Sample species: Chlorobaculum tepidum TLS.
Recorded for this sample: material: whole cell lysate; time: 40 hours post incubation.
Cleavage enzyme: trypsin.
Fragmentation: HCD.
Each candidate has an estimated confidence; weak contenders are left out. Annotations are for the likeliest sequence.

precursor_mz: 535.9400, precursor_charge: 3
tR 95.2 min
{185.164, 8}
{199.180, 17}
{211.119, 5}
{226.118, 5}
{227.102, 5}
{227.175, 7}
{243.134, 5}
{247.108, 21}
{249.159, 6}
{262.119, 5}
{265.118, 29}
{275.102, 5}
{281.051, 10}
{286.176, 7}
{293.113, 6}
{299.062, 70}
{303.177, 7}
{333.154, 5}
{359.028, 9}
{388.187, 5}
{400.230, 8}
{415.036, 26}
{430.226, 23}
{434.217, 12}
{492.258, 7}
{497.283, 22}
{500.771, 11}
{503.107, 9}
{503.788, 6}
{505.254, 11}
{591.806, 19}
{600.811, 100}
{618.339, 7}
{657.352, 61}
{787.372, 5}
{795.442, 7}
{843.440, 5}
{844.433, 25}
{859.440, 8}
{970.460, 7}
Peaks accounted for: 303.177 y3+; 434.217 y4+; 505.254 y5+; 618.339 y6+; 844.433 y8+; 500.771 y9++; 600.811 y11++; 657.352 y12++; 293.113 b2+; 492.258 y9-NH3++; 591.806 y11-H2O++; 275.102 b2-H2O+; 388.187 b3-H2O+; 970.460 b8-H2O+; 265.118 a2+; 227.102 internal PE; 243.134 internal IE
Putative peptide: EYIEARPELAMAGR
Conf.: 99%
Molecular formula: C69H112N20O22S
Calculated monoisotopic mass: 1604.7981 Da
Mass error: +0.1 ppm
Matched intensity: 53%
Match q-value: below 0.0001
Protein: Aminoglycoside phosphotransferase domain-containing protein (CT2055, Q8KAU7)
Protein positions: 314-327
Organism: Chlorobaculum tepidum
Measured neutral mass: 1604.798 Da
Order taken from the database: E1-Y2, E4-A5, P7-E8, A12-R14